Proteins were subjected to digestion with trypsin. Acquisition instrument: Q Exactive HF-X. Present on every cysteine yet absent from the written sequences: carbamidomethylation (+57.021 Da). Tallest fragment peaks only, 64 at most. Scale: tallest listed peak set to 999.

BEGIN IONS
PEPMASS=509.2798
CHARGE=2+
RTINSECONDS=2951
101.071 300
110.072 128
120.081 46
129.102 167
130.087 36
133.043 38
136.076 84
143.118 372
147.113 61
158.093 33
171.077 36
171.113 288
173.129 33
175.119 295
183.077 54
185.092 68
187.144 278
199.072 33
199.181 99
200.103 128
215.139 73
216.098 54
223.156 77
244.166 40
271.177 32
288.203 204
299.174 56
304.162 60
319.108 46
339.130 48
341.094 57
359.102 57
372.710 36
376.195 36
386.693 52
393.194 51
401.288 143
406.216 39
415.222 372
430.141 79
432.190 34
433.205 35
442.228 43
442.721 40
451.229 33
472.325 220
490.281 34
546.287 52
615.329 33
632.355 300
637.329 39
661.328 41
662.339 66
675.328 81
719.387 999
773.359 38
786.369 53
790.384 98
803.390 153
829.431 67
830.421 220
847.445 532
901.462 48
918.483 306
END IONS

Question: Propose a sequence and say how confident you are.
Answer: {"VAQSCAILR": "near certain"}

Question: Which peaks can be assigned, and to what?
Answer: 101.071: Q immonium; 133.043: C(cam) immonium; 143.118: a2; 158.093: y1-NH3; 171.113: b2; 175.119: y1; 200.103: internal-AQ; 216.098: internal-QS; 271.177: a3; 288.203: y2; 299.174: b3; 319.108: internal-SCA; 401.288: y3; 415.222: y7-H2O++; 432.190: internal-SCAI; 451.229: y8-NH3++; 472.325: y4; 615.329: y5-NH3; 632.355: y5; 719.387: y6; 829.431: y7-H2O; 830.421: y7-NH3; 847.445: y7; 901.462: y8-NH3; 918.483: y8

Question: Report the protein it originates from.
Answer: Pi glutathion S-transferase (pi-gst, A0A0M7B7N7), residues 44 to 52; it is shared, with other genes numbering 4.

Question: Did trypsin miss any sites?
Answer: No missed cleavages.

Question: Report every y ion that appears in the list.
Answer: y1, y2, y3, y4, y5, y6, y7 and y8.

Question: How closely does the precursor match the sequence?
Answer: Calculated m/z: 509.2791; error: +1.3 ppm.